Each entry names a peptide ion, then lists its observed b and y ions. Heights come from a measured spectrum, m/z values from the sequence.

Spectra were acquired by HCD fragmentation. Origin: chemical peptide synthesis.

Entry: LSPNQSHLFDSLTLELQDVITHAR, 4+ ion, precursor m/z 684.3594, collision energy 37
175.119 [18%] = y1
201.123 [50%] = b2
242.635 [12%] = y4++
246.156 [12%] = y2
383.215 [24%] = y3
406.225 [4%] = y7++
484.263 [68%] = y4
526.796 [9%] = y9++
570.278 [13%] = b10++
591.317 [4%] = y10++
597.347 [76%] = y5
647.859 [5%] = y11++
696.415 [60%] = y6
698.383 [6%] = y12++
764.369 [4%] = b7
811.442 [100%] = y7
939.501 [79%] = y8
1052.585 [48%] = y9
1139.548 [12%] = b10
1181.627 [35%] = y10
1294.711 [14%] = y11
1395.759 [15%] = y12

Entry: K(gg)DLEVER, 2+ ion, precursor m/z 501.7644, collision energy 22
175.119 [22%] = y1
304.162 [30%] = y2
358.172 [47%] = b2
403.230 [35%] = y3
471.256 [29%] = b3
532.273 [45%] = y4
600.299 [24%] = b4
645.357 [100%] = y5
699.367 [21%] = b5
760.384 [39%] = y6
828.410 [20%] = b6

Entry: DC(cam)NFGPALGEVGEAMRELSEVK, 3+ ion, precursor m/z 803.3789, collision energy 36
147.113 [41%] = y1
246.181 [35%] = y2
276.065 [100%] = b2
375.224 [5%] = y3
390.108 [47%] = b3
462.256 [13%] = y4
496.266 [4%] = y8++
531.784 [3%] = y9++
537.176 [19%] = b4
575.340 [5%] = y5
594.198 [4%] = b5
624.816 [5%] = y11++
674.350 [9%] = y12++
704.383 [3%] = y6
767.383 [47%] = y14++
823.925 [24%] = y15++
859.443 [9%] = y16++
860.484 [8%] = y7
907.969 [72%] = y17++
936.480 [99%] = y18++
991.524 [4%] = y8
1010.014 [23%] = y19++
1062.561 [6%] = y9
1067.036 [14%] = y20++
1191.604 [3%] = y10
1248.625 [10%] = y11
1347.694 [3%] = y12

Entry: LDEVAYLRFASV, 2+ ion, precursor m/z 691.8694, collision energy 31
118.086 [4%] = y1
205.118 [25%] = y2
229.118 [55%] = b2
358.161 [60%] = b3
423.224 [1%] = y4
457.229 [13%] = b4
480.761 [3%] = b8++
528.266 [5%] = b5
554.295 [1%] = b9++
579.325 [21%] = y5
692.409 [42%] = y6
855.472 [57%] = y7
926.509 [100%] = y8
960.515 [7%] = b8
1025.578 [27%] = y9
1107.583 [4%] = b9
1154.620 [14%] = y10
1178.620 [12%] = b10
1265.652 [2%] = b11
1269.647 [11%] = y11

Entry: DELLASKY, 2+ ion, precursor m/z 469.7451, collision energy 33
182.081 [9%] = y1
245.077 [100%] = b2
310.176 [24%] = y2
358.161 [22%] = b3
397.208 [23%] = y3
468.245 [36%] = y4
471.245 [2%] = b4
581.329 [29%] = y5
694.413 [13%] = y6

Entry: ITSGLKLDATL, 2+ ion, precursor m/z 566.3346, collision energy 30
132.102 [45%] = y1
215.139 [79%] = b2
233.150 [39%] = y2
359.193 [10%] = b4
450.263 [8%] = b9++
472.277 [7%] = b5
500.787 [12%] = b10++
600.372 [5%] = b6
660.393 [14%] = y6
713.456 [3%] = b7
773.477 [5%] = y7
828.483 [10%] = b8
830.498 [15%] = y8
899.520 [52%] = b9
917.530 [100%] = y9
1000.567 [33%] = b10
1018.578 [43%] = y10

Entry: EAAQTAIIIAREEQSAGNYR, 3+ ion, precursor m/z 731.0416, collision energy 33
175.119 [10%] = y1
201.087 [14%] = b2
272.124 [2%] = b3
400.183 [1%] = b4
501.230 [2%] = b5
509.247 [4%] = y4
572.267 [2%] = b6
580.284 [2%] = y5
605.284 [7%] = y10++
640.803 [15%] = y11++
667.316 [6%] = y6
697.345 [31%] = y12++
753.887 [74%] = y13++
795.374 [8%] = y7
810.429 [71%] = y14++
845.947 [79%] = y15++
896.471 [100%] = y16++
924.417 [5%] = y8
960.500 [34%] = y17++
996.019 [31%] = y18++
1031.537 [5%] = y19++
1053.460 [5%] = y9

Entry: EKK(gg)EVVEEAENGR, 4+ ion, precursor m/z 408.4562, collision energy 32
173.595 [2%] = y3++
175.119 [20%] = y1
232.140 [29%] = y2
258.145 [2%] = b2
315.166 [1%] = b4++
346.183 [100%] = y3
364.701 [1%] = b5++
414.235 [4%] = b6++
475.226 [56%] = y4
478.756 [4%] = b7++
500.283 [3%] = b3
543.277 [1%] = b8++
546.263 [15%] = y5
629.325 [5%] = b4
675.306 [3%] = y6
728.394 [14%] = b5
804.348 [2%] = y7
827.462 [11%] = b6
956.505 [5%] = b7
1085.547 [2%] = b8

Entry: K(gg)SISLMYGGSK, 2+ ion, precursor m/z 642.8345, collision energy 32
147.113 [19%] = y1
234.145 [8%] = y2
291.166 [10%] = y3
330.177 [21%] = b2
348.188 [40%] = y4
443.261 [20%] = b3
511.251 [44%] = y5
642.292 [27%] = y6
755.376 [33%] = y7
774.418 [9%] = b6
842.408 [100%] = y8
937.481 [8%] = b7
955.492 [75%] = y9
1042.524 [72%] = y10

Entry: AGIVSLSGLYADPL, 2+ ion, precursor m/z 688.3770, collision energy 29
132.102 [3%] = y1
229.155 [100%] = y2
242.150 [12%] = b3
341.218 [3%] = b4
344.182 [13%] = y3
428.250 [3%] = b5
541.334 [2%] = b6
578.282 [3%] = y5
628.366 [3%] = b7
685.388 [3%] = b8
748.388 [2%] = y7
798.472 [6%] = b9
961.535 [3%] = b10
1032.572 [2%] = b11
1147.599 [6%] = b12

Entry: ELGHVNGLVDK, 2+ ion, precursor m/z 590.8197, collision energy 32
147.113 [52%] = y1
243.134 [8%] = b2
262.140 [100%] = y2
361.208 [30%] = y3
437.214 [31%] = b4
441.246 [55%] = y8++
469.756 [77%] = y9++
474.292 [5%] = y4
526.298 [25%] = y10++
531.314 [19%] = y5
536.283 [18%] = b5
645.357 [63%] = y6
650.326 [7%] = b6
707.347 [14%] = b7
744.425 [69%] = y7
820.431 [32%] = b8
881.484 [13%] = y8
919.500 [17%] = b9
938.505 [46%] = y9
1034.526 [12%] = b10

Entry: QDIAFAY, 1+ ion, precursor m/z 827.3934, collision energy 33
182.081 [8%] = y1
244.093 [100%] = b2
253.118 [16%] = y2
357.177 [82%] = b3
428.214 [42%] = b4
575.282 [11%] = b5

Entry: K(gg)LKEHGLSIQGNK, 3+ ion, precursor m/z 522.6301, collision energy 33
131.081 [5%] = y2++
147.113 [23%] = y1
261.156 [17%] = y2
318.177 [29%] = y3
356.229 [7%] = b2
375.716 [53%] = b5++
404.227 [53%] = b6++
446.236 [27%] = y4
460.769 [30%] = b7++
477.262 [22%] = y9++
504.285 [67%] = b8++
541.783 [6%] = y10++
559.320 [25%] = y5
560.827 [14%] = b9++
605.831 [32%] = y11++
613.367 [6%] = b4
624.857 [17%] = b10++
646.352 [100%] = y6
653.367 [17%] = b11++
662.373 [30%] = y12++
710.389 [7%] = b12++
750.426 [14%] = b5
759.436 [24%] = y7
807.447 [9%] = b6
816.457 [66%] = y8
920.531 [8%] = b7
953.516 [6%] = y9
1007.563 [6%] = b8
1082.559 [3%] = y10
1120.647 [7%] = b9

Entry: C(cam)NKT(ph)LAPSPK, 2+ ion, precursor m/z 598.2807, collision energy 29
147.113 [8%] = y1
244.166 [100%] = y2
275.081 [23%] = b2
331.198 [17%] = y3
403.176 [30%] = b3
428.250 [76%] = y4
461.244 [19%] = y8++
499.287 [41%] = y5
518.265 [11%] = y9++
612.372 [33%] = y6
768.311 [32%] = b6
793.386 [12%] = y7
921.481 [13%] = y8
952.396 [11%] = b8